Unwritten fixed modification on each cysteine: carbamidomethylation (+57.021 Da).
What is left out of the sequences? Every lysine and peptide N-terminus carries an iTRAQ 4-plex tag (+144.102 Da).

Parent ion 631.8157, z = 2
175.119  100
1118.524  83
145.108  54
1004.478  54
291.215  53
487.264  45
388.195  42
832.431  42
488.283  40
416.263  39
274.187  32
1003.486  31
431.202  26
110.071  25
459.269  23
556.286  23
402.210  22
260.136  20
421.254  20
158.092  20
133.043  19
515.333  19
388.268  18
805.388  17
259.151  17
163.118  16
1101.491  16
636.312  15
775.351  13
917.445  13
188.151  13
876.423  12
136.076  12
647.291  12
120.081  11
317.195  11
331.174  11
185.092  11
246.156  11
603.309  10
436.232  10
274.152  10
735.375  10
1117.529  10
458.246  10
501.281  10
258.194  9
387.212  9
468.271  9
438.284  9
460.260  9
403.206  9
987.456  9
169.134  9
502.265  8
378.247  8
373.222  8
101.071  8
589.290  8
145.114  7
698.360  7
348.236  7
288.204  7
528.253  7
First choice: NQAMADALER
P(correct): 0.99
Other contenders: none
PTMs: only the fixed ones
Elemental formula: C48[13C]3H87N16[15N]O18S
Calculated monoisotopic mass: 1261.6207 Da
Intensity explained: 30%
Cleavages seen: 7 of 9
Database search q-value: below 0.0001
Source protein: Phospholipid-transporting ATPase ABCA1 (Abca1, P41233)
Location: 1825-1834
Organism: Mus musculus
Order not fixed by the main ion series: A7-E9
Annotated peaks:
- 175.119: y(1)
- 145.108: whole tag
- 1004.478: y(9)
- 488.283: y(4)
- 158.092: y(1)-17
- 805.388: y(7)
- 259.151: b(1)
- 775.351: b(6)
- 876.423: y(8)
- 603.309: y(5)
- 458.246: b(3)
- 387.212: b(2)
- 987.456: y(9)-17
- 101.071: immonium Q
- 589.290: b(4)

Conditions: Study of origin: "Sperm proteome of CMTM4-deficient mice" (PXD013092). Sample from Mus musculus. The sample: material: sperm; itraq mix: Cmtm4 knockout and wild type. Digest: trypsin. The peptides were measured on Q Exactive.